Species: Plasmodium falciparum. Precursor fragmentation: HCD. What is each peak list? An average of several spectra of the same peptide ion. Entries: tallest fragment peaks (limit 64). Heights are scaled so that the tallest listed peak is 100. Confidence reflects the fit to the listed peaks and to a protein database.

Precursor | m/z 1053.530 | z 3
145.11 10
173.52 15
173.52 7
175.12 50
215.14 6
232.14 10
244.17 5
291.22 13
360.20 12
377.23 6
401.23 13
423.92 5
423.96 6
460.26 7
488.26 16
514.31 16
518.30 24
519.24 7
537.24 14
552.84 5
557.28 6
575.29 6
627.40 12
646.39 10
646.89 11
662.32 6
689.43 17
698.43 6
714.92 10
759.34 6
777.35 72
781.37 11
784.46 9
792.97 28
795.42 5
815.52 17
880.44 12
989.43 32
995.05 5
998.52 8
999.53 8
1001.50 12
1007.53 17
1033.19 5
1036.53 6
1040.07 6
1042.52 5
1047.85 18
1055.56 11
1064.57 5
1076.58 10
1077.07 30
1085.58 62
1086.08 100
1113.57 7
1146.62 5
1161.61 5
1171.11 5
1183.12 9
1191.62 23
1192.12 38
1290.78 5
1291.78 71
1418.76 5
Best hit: [iTRAQ4plex]-SQQSSDPDPNC[Carbamidomethyl]VDRPVEGYLAVAVVRR (fairly confident, 90%)
Theoretical neutral mass: 3157.5696 Da; Stretches of unproven order: P7-D8, P9-D13, P15-R26
What each peak is:
- 145.11: tag ion
- 175.12: y1
- 232.14: b1
- 360.20: b2
- 460.26: a3
- 488.26: b3
- 557.28: b4-H2O
- 575.29: b4
- 662.32: b5
- 714.92: y13++
- 759.34: b6-H2O
- 777.35: b6
- 784.46: y14-NH3++
- 792.97: y14++
- 989.43: b8
- 1047.85: prec-NH3+++
- 1076.58: y19-H2O++
- 1077.07: y19-NH3++
- 1085.58: y19++
- 1086.08: y19++ M+1
- 1183.12: y21-NH3++
- 1191.62: y21++
- 1192.12: y21++ M+1